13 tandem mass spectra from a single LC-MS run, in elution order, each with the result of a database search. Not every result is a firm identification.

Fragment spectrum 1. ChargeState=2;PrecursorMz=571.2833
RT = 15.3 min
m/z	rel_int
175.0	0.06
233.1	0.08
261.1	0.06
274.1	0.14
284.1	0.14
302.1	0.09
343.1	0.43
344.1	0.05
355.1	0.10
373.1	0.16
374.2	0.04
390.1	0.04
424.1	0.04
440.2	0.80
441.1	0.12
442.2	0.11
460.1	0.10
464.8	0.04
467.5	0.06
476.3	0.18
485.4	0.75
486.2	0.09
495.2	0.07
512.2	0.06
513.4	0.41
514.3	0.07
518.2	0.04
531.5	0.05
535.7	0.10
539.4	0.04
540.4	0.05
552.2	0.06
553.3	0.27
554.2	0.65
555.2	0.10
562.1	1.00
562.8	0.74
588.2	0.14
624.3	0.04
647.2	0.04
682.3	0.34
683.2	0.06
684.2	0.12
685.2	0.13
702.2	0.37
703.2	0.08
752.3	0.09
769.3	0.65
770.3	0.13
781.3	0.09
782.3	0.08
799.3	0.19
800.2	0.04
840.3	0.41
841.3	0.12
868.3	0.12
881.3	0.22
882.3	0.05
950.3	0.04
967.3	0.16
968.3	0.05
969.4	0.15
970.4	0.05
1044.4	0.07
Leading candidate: EAAVAGEGPSPR via the M+1 peak
Estimated confidence: favoured
Peaks accounted for:
- y1, 175.0
- a4, 343.1
- b5-H2O, 424.1
- y5-H2O, 495.2
- y5, 513.4
- y5 13C, 514.3
- prec-H2O^2, 562.1
- y6-H2O, 624.3
- b8, 685.2
- y8-H2O, 752.3

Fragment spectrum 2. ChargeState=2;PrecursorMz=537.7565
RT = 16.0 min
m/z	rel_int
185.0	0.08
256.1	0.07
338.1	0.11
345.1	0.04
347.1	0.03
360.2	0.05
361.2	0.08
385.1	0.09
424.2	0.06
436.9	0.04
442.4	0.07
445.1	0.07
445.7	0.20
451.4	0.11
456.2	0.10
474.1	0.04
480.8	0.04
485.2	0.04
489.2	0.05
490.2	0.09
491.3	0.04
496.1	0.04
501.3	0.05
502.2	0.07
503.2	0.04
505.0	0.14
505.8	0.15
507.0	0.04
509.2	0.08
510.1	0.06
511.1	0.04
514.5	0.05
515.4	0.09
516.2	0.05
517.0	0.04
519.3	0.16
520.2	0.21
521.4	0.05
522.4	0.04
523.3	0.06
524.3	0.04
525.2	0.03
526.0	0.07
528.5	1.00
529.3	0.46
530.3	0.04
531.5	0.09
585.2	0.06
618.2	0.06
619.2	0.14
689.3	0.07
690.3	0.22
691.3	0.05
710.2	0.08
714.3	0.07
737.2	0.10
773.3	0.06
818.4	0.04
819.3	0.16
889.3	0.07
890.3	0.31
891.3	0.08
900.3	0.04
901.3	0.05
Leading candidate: ALAEAEEGQ(deam)R
Estimated confidence: probable
Calculated mass: 1073.4989 Da | Order not shown by the fragments: G8-Q9
Peaks accounted for:
- b2, 185.0
- b3, 256.1
- y3, 361.2
- b4, 385.1
- y8^2, 445.7
- b5, 456.2
- y4, 490.2
- y4 13C, 491.3
- y9^2, 502.2
- prec-H2O^2, 528.5
- b6, 585.2
- y5, 619.2
- y6, 690.3
- y6 13C, 691.3
- b7, 714.3
- y7, 819.3
- y8, 890.3
- y8 13C, 891.3
- b9, 900.3

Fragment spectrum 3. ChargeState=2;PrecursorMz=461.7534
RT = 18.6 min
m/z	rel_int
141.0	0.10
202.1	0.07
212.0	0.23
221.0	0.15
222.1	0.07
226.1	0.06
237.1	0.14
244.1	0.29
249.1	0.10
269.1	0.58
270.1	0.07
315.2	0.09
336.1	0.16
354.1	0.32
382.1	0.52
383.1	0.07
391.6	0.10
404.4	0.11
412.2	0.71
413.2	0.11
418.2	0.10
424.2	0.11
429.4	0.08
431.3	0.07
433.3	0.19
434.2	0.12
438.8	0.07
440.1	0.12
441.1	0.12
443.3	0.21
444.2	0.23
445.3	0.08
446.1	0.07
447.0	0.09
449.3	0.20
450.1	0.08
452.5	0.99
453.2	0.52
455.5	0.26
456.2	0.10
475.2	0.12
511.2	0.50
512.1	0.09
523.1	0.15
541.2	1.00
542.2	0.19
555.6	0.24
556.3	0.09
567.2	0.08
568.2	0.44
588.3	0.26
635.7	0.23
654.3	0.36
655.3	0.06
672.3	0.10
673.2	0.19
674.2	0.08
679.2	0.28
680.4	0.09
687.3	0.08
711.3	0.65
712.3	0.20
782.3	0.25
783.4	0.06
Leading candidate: (+26)-GGAGLEPAPK
Estimated confidence: probable
Calculated mass: 921.4920 Da | Order not shown by the fragments: G1-G2, P9-K10
Peaks accounted for:
- b2, 141.0
- b3, 212.0
- y2-H2O, 226.1
- y2, 244.1
- b4, 269.1
- y3, 315.2
- b5, 382.1
- b5 13C, 383.1
- y4, 412.2
- y4 13C, 413.2
- prec-H2O^2, 452.5
- b6, 511.2
- b6 13C, 512.1
- y5, 541.2
- y5 13C, 542.2
- y6, 654.3
- y6 13C, 655.3
- b8, 679.2
- b8 13C, 680.4
- y7, 711.3
- y7 13C, 712.3
- y8, 782.3
- y8 13C, 783.4

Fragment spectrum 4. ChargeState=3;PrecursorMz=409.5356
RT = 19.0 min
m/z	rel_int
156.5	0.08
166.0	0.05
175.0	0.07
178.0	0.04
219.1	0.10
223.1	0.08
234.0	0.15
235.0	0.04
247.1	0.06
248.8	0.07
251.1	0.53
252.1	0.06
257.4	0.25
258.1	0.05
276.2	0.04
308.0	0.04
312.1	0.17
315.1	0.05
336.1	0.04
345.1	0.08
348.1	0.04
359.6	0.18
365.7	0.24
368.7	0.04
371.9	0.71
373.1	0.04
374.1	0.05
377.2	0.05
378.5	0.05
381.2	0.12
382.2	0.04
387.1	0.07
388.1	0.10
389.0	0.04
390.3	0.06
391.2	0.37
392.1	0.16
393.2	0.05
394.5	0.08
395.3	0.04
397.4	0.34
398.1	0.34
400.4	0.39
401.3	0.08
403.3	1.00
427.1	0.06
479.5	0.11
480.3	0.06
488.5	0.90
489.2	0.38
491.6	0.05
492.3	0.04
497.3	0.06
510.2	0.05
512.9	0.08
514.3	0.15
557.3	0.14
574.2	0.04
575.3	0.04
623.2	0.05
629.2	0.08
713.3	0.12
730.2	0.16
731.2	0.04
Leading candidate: LHFVTDSN(deam)HR
Estimated confidence: secure
Calculated mass: 1225.5840 Da | Order not shown by the fragments: none
Peaks accounted for:
- y2^2, 156.5
- y1, 175.0
- a2, 223.1
- b2, 251.1
- y2, 312.1
- y5^2, 315.1
- y6^2, 365.7
- y9^3, 371.9
- b3, 398.1
- b7^2, 400.4
- y3, 427.1
- y8^2, 488.5
- b4, 497.3
- y4, 514.3
- y9^2, 557.3
- y5, 629.2
- b6, 713.3
- y6, 730.2
- y6 13C, 731.2

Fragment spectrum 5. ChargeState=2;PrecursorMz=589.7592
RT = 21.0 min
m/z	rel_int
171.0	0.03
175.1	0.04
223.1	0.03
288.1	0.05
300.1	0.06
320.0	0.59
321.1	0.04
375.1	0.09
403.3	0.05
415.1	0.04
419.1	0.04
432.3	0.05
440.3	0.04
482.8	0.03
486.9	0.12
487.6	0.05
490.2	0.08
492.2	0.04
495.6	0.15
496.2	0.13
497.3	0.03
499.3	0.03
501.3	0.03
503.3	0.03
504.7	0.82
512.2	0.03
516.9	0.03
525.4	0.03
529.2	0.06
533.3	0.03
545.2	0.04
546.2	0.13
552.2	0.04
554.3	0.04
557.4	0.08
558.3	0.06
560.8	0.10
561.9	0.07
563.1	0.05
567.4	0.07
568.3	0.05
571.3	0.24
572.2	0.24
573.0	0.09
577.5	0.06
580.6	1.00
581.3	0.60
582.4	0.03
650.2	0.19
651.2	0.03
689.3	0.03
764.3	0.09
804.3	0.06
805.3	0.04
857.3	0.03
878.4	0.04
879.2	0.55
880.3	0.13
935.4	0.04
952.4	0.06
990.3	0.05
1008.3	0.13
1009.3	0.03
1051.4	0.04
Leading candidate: GLEN(deam)NC(cam)DSLR
Estimated confidence: secure
Calculated mass: 1177.5034 Da | Order not shown by the fragments: G1-L2
Peaks accounted for:
- b2, 171.0
- y1, 175.1
- y2, 288.1
- b3, 300.1
- y3, 375.1
- b4, 415.1
- y4, 490.2
- y8-H2O^2, 495.6
- y8^2, 504.7
- b5-NH3, 512.2
- b5, 529.2
- prec-H2O^2, 580.6
- y5, 650.2
- y5 13C, 651.2
- b6, 689.3
- y6, 764.3
- b7, 804.3
- y7, 879.2
- y7 13C, 880.3
- y8-H2O, 990.3
- y8, 1008.3
- y8 13C, 1009.3

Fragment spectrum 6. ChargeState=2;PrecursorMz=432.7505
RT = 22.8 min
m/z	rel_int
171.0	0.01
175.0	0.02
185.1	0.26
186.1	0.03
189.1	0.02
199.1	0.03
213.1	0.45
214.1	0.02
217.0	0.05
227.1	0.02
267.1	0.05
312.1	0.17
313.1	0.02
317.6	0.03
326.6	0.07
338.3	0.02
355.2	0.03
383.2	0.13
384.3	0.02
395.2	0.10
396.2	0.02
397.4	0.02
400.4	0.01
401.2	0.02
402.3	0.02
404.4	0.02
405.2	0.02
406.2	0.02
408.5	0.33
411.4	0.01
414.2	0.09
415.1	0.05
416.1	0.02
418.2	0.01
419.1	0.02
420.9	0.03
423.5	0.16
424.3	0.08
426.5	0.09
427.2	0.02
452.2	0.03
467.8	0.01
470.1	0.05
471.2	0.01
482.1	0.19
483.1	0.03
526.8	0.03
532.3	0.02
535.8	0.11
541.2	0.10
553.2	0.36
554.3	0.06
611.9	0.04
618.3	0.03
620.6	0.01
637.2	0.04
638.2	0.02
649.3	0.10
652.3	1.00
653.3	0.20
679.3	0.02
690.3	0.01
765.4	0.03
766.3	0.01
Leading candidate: VLVASGYR
Estimated confidence: secure
Calculated mass: 863.4865 Da | Order not shown by the fragments: G6-Y7
Peaks accounted for:
- y1, 175.0
- a2, 185.1
- b2, 213.1
- b3, 312.1
- y6^2, 326.6
- a4, 355.2
- b4, 383.2
- b4 13C, 384.3
- y3, 395.2
- y3 13C, 396.2
- prec-H2O^2, 423.5
- b5-H2O, 452.2
- b5, 470.1
- b5 13C, 471.2
- y4, 482.1
- y4 13C, 483.1
- y5, 553.2
- y5 13C, 554.3
- y6, 652.3
- y6 13C, 653.3
- y7, 765.4
- y7 13C, 766.3

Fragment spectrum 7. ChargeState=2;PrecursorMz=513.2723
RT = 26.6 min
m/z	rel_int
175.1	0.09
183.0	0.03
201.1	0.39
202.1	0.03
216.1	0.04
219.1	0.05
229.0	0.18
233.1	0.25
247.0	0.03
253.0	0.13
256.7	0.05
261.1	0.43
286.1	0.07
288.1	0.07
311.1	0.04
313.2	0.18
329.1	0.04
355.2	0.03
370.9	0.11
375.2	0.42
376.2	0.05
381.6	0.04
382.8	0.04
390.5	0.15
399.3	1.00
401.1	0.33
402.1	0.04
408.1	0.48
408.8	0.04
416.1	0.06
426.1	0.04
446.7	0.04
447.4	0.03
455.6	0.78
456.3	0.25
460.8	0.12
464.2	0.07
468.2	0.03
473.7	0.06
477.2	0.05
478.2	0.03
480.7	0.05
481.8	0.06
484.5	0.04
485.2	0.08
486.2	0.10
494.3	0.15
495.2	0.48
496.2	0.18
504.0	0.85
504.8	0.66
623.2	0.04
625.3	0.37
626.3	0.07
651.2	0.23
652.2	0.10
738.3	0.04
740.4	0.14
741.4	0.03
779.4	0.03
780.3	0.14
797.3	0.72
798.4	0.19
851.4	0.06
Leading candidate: DLGDIHSIR
Estimated confidence: secure
Calculated mass: 1024.5302 Da | Order not shown by the fragments: none
Peaks accounted for:
- y1, 175.1
- a2, 201.1
- b2, 229.0
- y4^2, 256.7
- b3, 286.1
- y2, 288.1
- y5^2, 313.2
- y6^2, 370.9
- y3, 375.2
- y3 13C, 376.2
- y7^2, 399.3
- b4, 401.1
- b4 13C, 402.1
- y8^2, 455.6
- a5, 486.2
- y4-H2O, 494.3
- prec-H2O^2, 504.0
- y5, 625.3
- y5 13C, 626.3
- b6, 651.2
- b6 13C, 652.2
- b7, 738.3
- y6, 740.4
- y6 13C, 741.4
- y7-H2O, 779.4
- y7-NH3, 780.3
- y7, 797.3
- y7 13C, 798.4
- b8, 851.4

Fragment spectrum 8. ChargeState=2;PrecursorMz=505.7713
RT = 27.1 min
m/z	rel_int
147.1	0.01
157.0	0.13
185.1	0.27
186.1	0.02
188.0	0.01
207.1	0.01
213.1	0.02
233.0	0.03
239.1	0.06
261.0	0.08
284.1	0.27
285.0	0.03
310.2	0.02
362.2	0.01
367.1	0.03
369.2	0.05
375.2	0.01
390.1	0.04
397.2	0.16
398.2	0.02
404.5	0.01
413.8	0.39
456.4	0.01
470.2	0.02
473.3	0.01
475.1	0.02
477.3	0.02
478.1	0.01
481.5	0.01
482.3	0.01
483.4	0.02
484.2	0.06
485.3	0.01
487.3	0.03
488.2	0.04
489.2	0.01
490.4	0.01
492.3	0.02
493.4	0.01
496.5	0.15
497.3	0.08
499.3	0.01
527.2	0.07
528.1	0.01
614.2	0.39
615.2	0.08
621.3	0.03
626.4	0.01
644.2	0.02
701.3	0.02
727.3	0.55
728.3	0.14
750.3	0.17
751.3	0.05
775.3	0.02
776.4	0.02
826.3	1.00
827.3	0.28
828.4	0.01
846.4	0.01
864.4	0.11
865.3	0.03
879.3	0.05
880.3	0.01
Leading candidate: AIVISC(cam)GYK
Estimated confidence: secure
Calculated mass: 1009.5267 Da | Order not shown by the fragments: G7-Y8
Peaks accounted for:
- a2, 157.0
- b2, 185.1
- b3, 284.1
- y3, 367.1
- a4, 369.2
- b4, 397.2
- b4 13C, 398.2
- y7^2, 413.8
- y8^2, 470.2
- b5, 484.2
- b5 13C, 485.3
- prec-H2O^2, 496.5
- y4, 527.2
- y4 13C, 528.1
- y5, 614.2
- y5 13C, 615.2
- y6, 727.3
- y6 13C, 728.3
- y7, 826.3
- y7 13C, 827.3
- b8, 864.4
- b8 13C, 865.3

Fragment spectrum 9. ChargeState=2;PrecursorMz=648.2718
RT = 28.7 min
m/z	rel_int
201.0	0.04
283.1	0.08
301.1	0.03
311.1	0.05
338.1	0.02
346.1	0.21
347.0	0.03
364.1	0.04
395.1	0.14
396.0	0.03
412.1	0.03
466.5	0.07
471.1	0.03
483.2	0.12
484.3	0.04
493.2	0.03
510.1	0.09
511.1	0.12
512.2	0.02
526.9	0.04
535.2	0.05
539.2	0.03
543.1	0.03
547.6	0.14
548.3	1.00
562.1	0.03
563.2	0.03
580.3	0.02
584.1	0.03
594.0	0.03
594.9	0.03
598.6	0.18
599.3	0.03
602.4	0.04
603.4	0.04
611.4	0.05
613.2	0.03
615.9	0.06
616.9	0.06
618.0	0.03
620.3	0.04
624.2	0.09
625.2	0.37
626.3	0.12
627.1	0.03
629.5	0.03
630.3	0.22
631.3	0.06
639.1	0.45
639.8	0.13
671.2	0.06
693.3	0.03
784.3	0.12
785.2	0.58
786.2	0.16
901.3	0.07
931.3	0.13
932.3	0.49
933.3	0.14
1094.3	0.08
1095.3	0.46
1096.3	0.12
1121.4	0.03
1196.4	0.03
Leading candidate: VTYFC(cam)N(deam)DGYR
Estimated confidence: secure
Calculated mass: 1294.5288 Da | Order not shown by the fragments: none
Peaks accounted for:
- b2, 201.0
- y2, 338.1
- b3-H2O, 346.1
- b3, 364.1
- y3, 395.1
- y3 13C, 396.0
- a4, 483.2
- y4, 510.1
- b4, 511.1
- b4 13C, 512.2
- y8^2, 548.3
- y9^2, 598.6
- y5, 625.2
- y5 13C, 626.3
- prec-H2O^2, 639.1
- b5, 671.2
- y6, 785.2
- b7, 901.3
- y7, 932.3
- y7 13C, 933.3
- y8, 1095.3
- y8 13C, 1096.3
- b9, 1121.4
- y9, 1196.4

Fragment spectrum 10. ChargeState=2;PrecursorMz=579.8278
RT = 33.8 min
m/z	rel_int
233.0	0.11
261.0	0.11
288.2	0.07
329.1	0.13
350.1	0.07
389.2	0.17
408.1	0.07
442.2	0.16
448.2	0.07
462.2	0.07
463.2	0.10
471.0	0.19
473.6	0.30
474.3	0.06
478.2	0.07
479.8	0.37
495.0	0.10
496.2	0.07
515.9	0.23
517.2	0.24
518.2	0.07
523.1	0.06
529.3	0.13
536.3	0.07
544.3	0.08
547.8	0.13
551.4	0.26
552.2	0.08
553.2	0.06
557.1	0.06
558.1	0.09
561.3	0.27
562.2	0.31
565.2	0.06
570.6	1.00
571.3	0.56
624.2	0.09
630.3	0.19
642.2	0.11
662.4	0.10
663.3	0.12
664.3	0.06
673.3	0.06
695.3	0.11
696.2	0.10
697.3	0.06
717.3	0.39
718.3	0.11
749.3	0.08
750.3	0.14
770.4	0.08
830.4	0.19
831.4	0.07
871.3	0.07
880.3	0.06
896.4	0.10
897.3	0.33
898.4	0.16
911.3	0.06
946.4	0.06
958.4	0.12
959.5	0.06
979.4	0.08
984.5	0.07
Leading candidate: AQ(deam)QLSLQTLR
Estimated confidence: probable
Calculated mass: 1157.6404 Da | Order not shown by the fragments: none
Peaks accounted for:
- y2, 288.2
- b3, 329.1
- y3, 389.2
- b4, 442.2
- y8^2, 479.8
- y4, 517.2
- y4 13C, 518.2
- b5, 529.3
- y9^2, 544.3
- prec-H2O^2, 570.6
- b6-H2O, 624.2
- y5, 630.3
- b6, 642.2
- y6, 717.3
- y6 13C, 718.3
- b7, 770.4
- y7, 830.4
- y7 13C, 831.4
- b8, 871.3
- y8, 958.4
- y8 13C, 959.5
- b9, 984.5

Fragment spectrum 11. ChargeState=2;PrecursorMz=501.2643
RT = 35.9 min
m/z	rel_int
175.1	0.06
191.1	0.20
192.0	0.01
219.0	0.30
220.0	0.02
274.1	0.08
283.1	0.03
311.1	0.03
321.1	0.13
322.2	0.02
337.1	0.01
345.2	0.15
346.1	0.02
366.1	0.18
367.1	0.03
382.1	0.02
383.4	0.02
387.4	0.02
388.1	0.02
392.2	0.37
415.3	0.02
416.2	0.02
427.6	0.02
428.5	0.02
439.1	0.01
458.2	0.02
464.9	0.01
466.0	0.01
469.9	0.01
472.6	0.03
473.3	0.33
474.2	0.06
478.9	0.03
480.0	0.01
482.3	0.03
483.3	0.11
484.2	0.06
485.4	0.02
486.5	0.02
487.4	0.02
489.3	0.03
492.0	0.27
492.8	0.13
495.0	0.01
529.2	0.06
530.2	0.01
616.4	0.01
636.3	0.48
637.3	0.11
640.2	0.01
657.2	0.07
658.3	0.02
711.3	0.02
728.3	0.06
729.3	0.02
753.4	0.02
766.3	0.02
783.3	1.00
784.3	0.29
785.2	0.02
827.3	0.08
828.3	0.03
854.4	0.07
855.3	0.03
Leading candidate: FAFYQAVR
Estimated confidence: secure
Calculated mass: 1000.5131 Da | Order not shown by the fragments: none
Peaks accounted for:
- y1, 175.1
- a2, 191.1
- b2, 219.0
- y2, 274.1
- y3, 345.2
- b3, 366.1
- b3 13C, 367.1
- y6^2, 392.2
- y4, 473.3
- y4 13C, 474.2
- prec-H2O^2, 492.0
- b4, 529.2
- b4 13C, 530.2
- y5, 636.3
- y5 13C, 637.3
- b5, 657.2
- b5 13C, 658.3
- b6, 728.3
- b6 13C, 729.3
- y6, 783.3
- y6 13C, 784.3
- b7, 827.3
- b7 13C, 828.3
- y7, 854.4
- y7 13C, 855.3

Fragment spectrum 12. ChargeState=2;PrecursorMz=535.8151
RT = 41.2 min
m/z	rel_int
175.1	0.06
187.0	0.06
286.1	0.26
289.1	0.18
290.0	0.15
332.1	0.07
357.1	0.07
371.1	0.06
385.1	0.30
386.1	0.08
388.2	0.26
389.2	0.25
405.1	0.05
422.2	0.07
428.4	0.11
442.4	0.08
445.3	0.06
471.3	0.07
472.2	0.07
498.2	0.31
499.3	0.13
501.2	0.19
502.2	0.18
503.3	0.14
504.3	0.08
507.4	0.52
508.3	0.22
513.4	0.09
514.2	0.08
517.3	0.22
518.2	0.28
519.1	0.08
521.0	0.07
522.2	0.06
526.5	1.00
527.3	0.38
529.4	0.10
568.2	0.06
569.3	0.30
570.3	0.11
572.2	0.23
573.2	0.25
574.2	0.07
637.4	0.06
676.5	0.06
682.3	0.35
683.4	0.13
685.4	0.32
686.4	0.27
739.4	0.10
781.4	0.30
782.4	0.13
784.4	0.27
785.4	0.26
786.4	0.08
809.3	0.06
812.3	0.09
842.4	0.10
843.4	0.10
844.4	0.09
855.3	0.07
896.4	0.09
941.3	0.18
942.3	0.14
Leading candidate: DAVVIALVN(deam)R
Estimated confidence: probable
Calculated mass: 1069.6132 Da | Order not shown by the fragments: D1-A2
Peaks accounted for:
- y1, 175.1
- b2, 187.0
- b3, 286.1
- y2, 290.0
- a4, 357.1
- y3-H2O, 371.1
- b4, 385.1
- b4 13C, 386.1
- y3, 389.2
- b5, 498.2
- b5 13C, 499.3
- prec-H2O^2, 526.5
- b6, 569.3
- b6 13C, 570.3
- y5, 573.2
- y5 13C, 574.2
- b7, 682.3
- b7 13C, 683.4
- y6, 686.4
- b8, 781.4
- b8 13C, 782.4
- y7, 785.4
- y7 13C, 786.4
- b9, 896.4

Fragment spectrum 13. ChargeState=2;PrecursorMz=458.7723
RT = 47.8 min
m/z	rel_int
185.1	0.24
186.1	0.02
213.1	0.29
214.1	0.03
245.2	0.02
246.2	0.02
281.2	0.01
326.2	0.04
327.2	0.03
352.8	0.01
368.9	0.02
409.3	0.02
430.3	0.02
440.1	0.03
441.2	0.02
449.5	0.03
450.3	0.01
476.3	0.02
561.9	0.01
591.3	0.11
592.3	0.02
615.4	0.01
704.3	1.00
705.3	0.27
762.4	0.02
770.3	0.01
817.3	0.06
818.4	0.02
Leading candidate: VLLDDLTK
Estimated confidence: favoured
Peaks accounted for:
- a2, 185.1
- b2, 213.1
- b3, 326.2
- b4, 441.2
- y4, 476.3
- y5, 591.3
- y5 13C, 592.3
- y6, 704.3
- y6 13C, 705.3
- y7, 817.3
- y7 13C, 818.4

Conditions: Acquisition details: instrument Orbitrap Fusion ETD, fragmentation CID. Low-resolution MS/MS; allow 0.5 m/z on fragment masses. The sample consists of synthetic peptides.